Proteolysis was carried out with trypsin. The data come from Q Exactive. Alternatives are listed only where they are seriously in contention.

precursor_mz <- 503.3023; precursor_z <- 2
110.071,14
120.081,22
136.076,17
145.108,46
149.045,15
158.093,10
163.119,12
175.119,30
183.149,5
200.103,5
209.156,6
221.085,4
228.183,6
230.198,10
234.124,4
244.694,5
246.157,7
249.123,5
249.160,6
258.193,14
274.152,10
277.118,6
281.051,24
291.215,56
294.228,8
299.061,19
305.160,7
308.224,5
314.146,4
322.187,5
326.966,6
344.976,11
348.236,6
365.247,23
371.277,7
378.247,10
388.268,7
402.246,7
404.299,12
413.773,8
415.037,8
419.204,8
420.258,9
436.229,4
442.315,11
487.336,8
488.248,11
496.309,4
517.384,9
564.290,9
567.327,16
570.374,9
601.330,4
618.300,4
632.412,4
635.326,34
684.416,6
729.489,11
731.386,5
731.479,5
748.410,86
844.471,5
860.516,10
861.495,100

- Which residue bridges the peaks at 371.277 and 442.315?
  Subtraction gives 71.038, which matches the residue mass of alanine (A) (71.037).

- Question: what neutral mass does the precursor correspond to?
  That works out to 1004.590 Da: (m/z − 1.00728) × 2.

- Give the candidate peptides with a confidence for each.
  (itraq4)-ILAQNFR, probability 0.99

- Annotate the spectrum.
  120.081: imm F, 145.108: whole tag, 158.093: y1-NH3, 175.119: y1, 230.198: a1, 258.193: b1, 305.160: y2-NH3, 314.146: int. AQN, 322.187: y2, 371.277: b2, 419.204: y3-NH3, 436.229: y3, 442.315: b3, 564.290: y4, 570.374: b4, 618.300: y5-NH3, 635.326: y5, 684.416: b5, 731.386: y6-NH3, 748.410: y6

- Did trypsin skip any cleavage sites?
  The peptide contains none.

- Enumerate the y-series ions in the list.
  y1, y2, y3, y4, y5 and y6.

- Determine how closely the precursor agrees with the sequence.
  Calculation gives m/z 503.3017, hence an error of +1.1 ppm.

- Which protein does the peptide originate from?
  Spermatogenesis associated 31 subfamily D, member 1D (Spata31d1d, E9Q5W2), residues 1233 to 1239.